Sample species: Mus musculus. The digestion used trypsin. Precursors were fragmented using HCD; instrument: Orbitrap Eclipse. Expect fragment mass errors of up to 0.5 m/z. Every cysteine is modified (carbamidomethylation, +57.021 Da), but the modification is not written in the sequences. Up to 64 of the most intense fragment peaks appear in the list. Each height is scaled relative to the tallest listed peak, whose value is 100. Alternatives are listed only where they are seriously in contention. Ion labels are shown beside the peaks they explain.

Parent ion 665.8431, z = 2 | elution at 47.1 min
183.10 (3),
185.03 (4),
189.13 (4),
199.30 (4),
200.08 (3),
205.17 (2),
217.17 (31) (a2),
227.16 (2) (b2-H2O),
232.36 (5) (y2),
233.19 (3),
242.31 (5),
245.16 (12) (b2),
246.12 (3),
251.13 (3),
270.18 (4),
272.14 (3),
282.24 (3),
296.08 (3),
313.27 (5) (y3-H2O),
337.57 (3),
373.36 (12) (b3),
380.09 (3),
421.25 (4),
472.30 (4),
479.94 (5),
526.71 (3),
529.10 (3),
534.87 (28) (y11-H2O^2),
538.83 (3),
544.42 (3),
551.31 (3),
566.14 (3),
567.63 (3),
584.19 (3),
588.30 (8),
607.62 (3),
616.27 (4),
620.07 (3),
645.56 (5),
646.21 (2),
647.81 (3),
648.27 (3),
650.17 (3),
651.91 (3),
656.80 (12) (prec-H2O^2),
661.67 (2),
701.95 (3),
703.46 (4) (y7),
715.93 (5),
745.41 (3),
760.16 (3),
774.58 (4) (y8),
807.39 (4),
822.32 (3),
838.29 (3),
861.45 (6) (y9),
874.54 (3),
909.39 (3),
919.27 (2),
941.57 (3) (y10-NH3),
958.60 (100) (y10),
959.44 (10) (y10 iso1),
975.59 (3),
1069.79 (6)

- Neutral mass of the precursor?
  The value is 1329.672 Da, the product of (m/z − 1.00728) and 2.

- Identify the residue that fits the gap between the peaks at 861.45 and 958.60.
  Taking the difference yields 97.15, in agreement with proline (P), residue mass 97.05.

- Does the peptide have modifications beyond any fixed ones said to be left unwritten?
  None to report.

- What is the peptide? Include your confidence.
  MIQPSADGSLVGR - near certain, 99%

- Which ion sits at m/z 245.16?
  mz=245.16; ion=b2; description=the first 2 residues (MI), charge 1+

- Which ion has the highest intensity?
  The ion observed at m/z 958.60 is y10. It represents the last 10 residues (PSADGSLVGR), charge 1+.

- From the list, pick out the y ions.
  y2, y7, y8, y9 and y10.